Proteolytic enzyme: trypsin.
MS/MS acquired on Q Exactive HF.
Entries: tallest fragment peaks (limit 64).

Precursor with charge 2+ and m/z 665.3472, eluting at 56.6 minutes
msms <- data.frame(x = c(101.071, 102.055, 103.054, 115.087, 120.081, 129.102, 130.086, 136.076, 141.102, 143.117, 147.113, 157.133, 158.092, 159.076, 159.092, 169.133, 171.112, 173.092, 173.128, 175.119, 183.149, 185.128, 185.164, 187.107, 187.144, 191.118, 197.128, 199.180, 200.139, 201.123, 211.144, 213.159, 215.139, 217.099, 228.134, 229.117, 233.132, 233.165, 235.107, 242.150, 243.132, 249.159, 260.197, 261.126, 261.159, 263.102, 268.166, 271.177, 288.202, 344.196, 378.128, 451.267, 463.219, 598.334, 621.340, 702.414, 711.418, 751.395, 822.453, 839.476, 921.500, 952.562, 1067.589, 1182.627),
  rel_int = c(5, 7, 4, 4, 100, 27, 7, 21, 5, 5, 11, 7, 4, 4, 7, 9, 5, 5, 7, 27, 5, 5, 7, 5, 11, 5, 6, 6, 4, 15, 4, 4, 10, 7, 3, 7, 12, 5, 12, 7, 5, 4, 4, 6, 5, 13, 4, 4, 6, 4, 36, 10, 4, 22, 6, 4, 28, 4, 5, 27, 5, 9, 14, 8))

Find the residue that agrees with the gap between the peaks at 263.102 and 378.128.
Measured gap 115.026 versus residue mass 115.027: a match to aspartate (D).

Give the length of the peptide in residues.
The peptide is 10 residues long.

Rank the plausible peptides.
FDDLQLFYLR (confidence 99%)

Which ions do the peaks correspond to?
{"immonium Q": 101.07, "immonium F": 120.08, "immonium Y": 136.08, "y1-17": 158.09, "y1": 175.12, "internal DL-28": 201.12, "internal DL": 229.12, "internal LF-28": 233.17, "a2": 235.11, "internal LQ": 242.15, "internal LF": 261.16, "b2": 263.10, "y2-17": 271.18, "y2": 288.20, "b3": 378.13, "y3": 451.27, "y4": 598.33, "y5": 711.42, "y6-17": 822.45, "y6": 839.48, "y7": 952.56, "y8": 1067.59}

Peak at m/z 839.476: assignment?
m/z 839.476, ion y6, the last 6 residues (QLFYLR), charge 1+.

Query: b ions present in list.
b2 and b3.

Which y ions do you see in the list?
y1, y2, y3, y4, y5, y6, y7 and y8.

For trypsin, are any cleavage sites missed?
No.